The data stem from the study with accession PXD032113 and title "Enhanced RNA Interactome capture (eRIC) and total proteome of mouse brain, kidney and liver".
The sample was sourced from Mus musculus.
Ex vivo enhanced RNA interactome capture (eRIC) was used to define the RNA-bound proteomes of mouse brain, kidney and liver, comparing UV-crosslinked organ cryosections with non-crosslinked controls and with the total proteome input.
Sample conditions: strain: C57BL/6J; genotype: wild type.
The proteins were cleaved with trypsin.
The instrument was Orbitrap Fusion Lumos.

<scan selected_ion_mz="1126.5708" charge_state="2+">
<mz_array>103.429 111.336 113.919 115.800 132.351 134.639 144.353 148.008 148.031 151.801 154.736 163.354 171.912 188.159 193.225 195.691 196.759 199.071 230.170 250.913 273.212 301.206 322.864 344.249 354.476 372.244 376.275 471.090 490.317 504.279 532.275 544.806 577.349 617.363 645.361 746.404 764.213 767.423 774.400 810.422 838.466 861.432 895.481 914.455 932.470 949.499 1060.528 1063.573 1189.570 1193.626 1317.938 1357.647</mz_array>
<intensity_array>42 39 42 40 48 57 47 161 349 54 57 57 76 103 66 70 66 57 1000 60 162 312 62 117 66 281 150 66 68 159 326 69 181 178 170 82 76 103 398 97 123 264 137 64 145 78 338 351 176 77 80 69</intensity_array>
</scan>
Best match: (+229.16)-AAC(+57.02)LESAQEPAGAW(+3.99)SNK(+229.16) (prob. 90%)
Mods: a TMT 6/10/11-plex tag on the N-terminus, carbamidomethylation on C3, oxidation to kynurenine on W14 and a TMT 6/10/11-plex tag on K17; Calculated monoisotopic mass: 2251.1309 Da; Precursor mass error: -1.7 ppm; Matched intensity: 71%; Cleavages seen: 15 of 16; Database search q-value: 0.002; Organism: Mus musculus; Precursor neutral mass: 2251.127 Da
Peak annotations:
230.170: cleaved tag
273.212: a1+
301.206: b1+
344.249: a2+
372.244: b2+
376.275: y1+
490.317: y2+
504.279: a3+
532.275: b3+
577.349: y3+
617.363: a4+
645.361: b4+
746.404: a5+
767.423: y4+
774.400: b5+
838.466: y5+
861.432: b6+
895.481: y6+
914.455: b7-H2O+
932.470: b7+
949.499: y7-NH3+
1060.528: b8+
1063.573: y8+
1189.570: b9+